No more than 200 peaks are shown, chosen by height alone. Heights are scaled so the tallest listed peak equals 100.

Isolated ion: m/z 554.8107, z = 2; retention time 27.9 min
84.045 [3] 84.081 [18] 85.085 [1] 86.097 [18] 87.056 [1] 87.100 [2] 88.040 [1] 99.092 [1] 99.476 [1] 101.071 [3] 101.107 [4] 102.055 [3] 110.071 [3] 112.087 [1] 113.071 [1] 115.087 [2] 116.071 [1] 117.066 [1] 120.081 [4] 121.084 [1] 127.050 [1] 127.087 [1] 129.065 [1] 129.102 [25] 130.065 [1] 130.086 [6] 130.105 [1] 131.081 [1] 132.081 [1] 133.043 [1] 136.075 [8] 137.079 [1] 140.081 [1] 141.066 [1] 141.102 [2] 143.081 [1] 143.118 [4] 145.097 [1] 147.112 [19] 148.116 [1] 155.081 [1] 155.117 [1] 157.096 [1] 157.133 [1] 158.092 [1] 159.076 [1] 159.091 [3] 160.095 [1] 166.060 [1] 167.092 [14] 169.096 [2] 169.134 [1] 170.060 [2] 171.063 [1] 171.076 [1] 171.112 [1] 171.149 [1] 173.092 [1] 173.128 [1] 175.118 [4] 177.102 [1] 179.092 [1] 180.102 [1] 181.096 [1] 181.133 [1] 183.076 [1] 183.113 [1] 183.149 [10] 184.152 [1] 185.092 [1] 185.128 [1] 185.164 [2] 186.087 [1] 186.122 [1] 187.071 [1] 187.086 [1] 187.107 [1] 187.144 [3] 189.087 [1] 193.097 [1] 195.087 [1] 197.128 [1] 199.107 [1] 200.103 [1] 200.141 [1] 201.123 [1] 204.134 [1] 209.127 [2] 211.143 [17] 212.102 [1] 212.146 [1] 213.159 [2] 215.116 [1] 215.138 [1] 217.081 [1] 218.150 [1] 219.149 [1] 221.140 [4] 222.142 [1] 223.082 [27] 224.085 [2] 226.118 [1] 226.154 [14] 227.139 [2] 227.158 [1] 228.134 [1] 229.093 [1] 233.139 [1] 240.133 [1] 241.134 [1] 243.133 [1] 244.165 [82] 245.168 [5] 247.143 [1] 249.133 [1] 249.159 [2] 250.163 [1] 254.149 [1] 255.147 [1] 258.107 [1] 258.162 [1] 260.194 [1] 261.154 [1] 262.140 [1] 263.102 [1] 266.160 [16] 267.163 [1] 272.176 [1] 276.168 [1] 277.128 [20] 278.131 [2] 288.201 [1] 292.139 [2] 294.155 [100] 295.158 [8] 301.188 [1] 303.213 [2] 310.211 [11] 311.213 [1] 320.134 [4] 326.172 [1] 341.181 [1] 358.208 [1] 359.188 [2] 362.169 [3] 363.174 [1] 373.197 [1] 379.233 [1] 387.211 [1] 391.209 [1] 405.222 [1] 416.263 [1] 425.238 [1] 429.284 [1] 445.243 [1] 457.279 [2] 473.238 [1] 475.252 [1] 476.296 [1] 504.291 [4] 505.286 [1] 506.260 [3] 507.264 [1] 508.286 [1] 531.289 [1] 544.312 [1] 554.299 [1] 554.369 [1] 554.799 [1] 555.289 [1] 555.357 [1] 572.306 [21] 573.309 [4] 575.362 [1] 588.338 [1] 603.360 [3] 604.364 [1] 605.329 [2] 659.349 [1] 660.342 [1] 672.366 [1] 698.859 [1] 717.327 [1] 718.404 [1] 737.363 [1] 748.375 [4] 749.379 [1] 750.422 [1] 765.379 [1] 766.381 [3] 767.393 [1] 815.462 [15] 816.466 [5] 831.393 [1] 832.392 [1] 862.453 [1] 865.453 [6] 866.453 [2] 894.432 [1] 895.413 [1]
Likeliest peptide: VH[+57.0215]PIVFDPK
How sure: 40%
Lower-ranked matches: [+57.0215]-VHPIVFDPK - 35%
Positional isomers that this scan does not fully resolve.
Neutral mass: 1107.607 Da
Peak identities for the first candidate:
84.081,immonium K-NH3
85.085,immonium K-NH3 M+1
86.097,immonium L/I
87.100,immonium L/I M+1
88.040,immonium D
101.107,immonium K
110.071,immonium H
120.081,immonium F
121.084,immonium F M+1
129.102,y1-H2O+
130.086,y1-NH3+
130.105,y1-H2O+ M+1
147.112,y1+
148.116,y1+ M+1
183.149,internal PI-CO
184.152,internal PI-CO M+1
185.164,internal IV-CO
211.143,internal PI
212.146,internal PI M+1
213.159,internal IV
219.149,internal VF-CO
226.154,y2-H2O+
227.139,y2-NH3+
227.158,y2-H2O+ M+1
244.165,y2+
245.168,y2+ M+1
247.143,internal VF
263.102,internal FD
266.160,a2+
267.163,a2+ M+1
292.139,internal H[+57.0215]P
294.155,b2+
295.158,b2+ M+1
310.211,internal PIV
311.213,internal PIV M+1
341.181,y3-H2O+
359.188,y3+
362.169,internal VFD
363.174,internal VFD M+1
373.197,b3-H2O+
391.209,b3+
405.222,internal H[+57.0215]PI
457.279,internal PIVF
475.252,internal IVFD
476.296,a4+
504.291,b4+
506.260,y4+
507.264,y4+ M+1
572.306,internal PIVFD
573.309,internal PIVFD M+1
575.362,a5+
603.360,b5+
604.364,b5+ M+1
605.329,y5+
718.404,y6+
750.422,b6+
815.462,y7+
816.466,y7+ M+1
865.453,b7+
866.453,b7+ M+1

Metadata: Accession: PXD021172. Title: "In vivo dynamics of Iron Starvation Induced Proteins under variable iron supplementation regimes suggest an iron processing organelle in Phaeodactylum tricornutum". Source organism: Phaeodactylum tricornutum. Recorded for this sample: material: cells. Proteolytic enzyme: trypsin. Instrument used: Q Exactive Plus.